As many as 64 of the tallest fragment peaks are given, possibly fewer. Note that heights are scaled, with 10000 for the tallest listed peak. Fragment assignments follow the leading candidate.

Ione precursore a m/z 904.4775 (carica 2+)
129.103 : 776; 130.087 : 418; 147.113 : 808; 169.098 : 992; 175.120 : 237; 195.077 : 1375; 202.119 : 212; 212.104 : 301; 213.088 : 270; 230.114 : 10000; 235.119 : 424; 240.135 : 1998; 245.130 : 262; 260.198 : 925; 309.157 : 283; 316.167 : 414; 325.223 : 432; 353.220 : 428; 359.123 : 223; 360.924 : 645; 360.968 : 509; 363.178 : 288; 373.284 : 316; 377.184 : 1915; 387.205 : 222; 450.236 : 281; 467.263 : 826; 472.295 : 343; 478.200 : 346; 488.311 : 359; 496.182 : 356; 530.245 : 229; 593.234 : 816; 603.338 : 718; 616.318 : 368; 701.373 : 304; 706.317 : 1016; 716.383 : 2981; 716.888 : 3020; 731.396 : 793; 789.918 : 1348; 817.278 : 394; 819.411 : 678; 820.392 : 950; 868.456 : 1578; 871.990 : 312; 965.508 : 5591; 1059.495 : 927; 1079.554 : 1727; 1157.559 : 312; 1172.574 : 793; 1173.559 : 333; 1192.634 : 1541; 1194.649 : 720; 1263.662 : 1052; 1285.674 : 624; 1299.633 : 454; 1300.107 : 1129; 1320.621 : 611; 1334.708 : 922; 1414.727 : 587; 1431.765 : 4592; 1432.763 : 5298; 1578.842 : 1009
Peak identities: 147.113 [y_1 +K], 260.198 [y_2 +L], 373.284 [y_3 +I], 488.311 [y_4 +D], 603.338 [y_5 +D], 731.396 [y_6 +Q], 868.456 [y_7 +H], 965.508 [y_8 +P], 1079.554 [y_9 +N], 1192.634 [y_10 +L], 1263.662 [y_11 +A], 1334.708 [y_12 +A], 1431.765 [y_13 +P], 716.383 [y_13²⁺], 1578.842 [y_14 +F], 789.918 [y_14²⁺], 230.114 [b_2 +TQ], 377.184 [b_3 +F], 616.318 [b_6 +PAA], 1320.621 [b_12], 129.103 [y_1-H2O], 130.087 [y_1-NH3], 1414.727 [y_13-NH3], 212.104 [b_2-H2O], 213.088 [b_2-NH3], 202.119 [a_2], 169.098 [PA internal], 235.119 [PH internal], 240.135 [PAA internal], 245.130 [FP internal], 316.167 [FPA internal], 353.220 [PAAL internal], 359.123 [QDD internal], 363.178 [PHQ internal], 387.205 [FPAA internal], 467.263 [PAALN internal], 496.182 [HQDD internal], 593.234 [PHQDD internal], 706.317 [PHQDDI internal], 716.888 [y_13²⁺ M+1], 1432.763 [y_13 M+1]
Sequences that fit:
  TQFPAALNPHQDDILK, probability 99%
Mass error: +7.7 ppm; Backbone bonds with an ion: 14 of 15; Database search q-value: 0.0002; Protein match: Small ribosomal subunit protein uS2 (rpsA, Q55BY1); Protein's organism: Dictyostelium discoideum

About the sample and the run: Species: Dictyostelium discoideum. Anti-GFP immunoprecipitation from cell lysates, SDS-PAGE, lane cut into three slices, in-gel trypsin digestion; Easy-nLC1000 C18 120 min gradient, Q Exactive top-15 DDA HCD. Peptides were generated by digestion with trypsin. Instrument = Q Exactive; fragmentation = HCD.